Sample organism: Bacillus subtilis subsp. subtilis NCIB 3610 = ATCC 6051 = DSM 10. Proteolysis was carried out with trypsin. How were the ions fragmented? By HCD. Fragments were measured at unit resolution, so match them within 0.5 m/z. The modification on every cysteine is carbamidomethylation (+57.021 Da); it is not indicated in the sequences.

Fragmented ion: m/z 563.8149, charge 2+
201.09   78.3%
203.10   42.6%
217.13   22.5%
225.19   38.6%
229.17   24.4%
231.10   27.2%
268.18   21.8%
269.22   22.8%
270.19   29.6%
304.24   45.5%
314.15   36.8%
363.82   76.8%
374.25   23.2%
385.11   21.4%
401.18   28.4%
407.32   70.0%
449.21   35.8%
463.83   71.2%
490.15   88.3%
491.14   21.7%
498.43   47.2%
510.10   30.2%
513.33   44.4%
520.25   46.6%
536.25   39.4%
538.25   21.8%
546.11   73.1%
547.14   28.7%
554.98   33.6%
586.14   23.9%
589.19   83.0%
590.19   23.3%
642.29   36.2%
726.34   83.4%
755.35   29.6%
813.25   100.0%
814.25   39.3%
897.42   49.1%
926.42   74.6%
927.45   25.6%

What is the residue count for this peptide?
A total of 10 residues.

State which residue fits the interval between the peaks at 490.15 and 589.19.
Delta = 99.04; match: valine (V) (residue mass 99.07).

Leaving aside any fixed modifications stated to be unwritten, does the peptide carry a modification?
No, none.

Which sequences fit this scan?
1. SLLSHVSVER	0.99

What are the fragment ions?
b2 201.09
y2 304.24
b3 314.15
y6++ 363.82
y3-H2O 385.11
b4 401.18
y7++ 407.32
y8++ 463.83
y4 490.15
y4 isotope 491.14
y9++ or b5-H2O 520.25
b5 538.25
precursor-H2O++ 554.98
y5 589.19
y5 isotope 590.19
y6 726.34
y7 813.25
y7 isotope 814.25
y8 926.42
y8 isotope 927.45

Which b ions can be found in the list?
b2, b3, b4 and b5.

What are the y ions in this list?
y2, y4, y5, y6, y7 and y8.

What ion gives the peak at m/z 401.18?
The peak at m/z 401.18 belongs to b4, i.e. the first 4 residues (SLLS), charge 1+.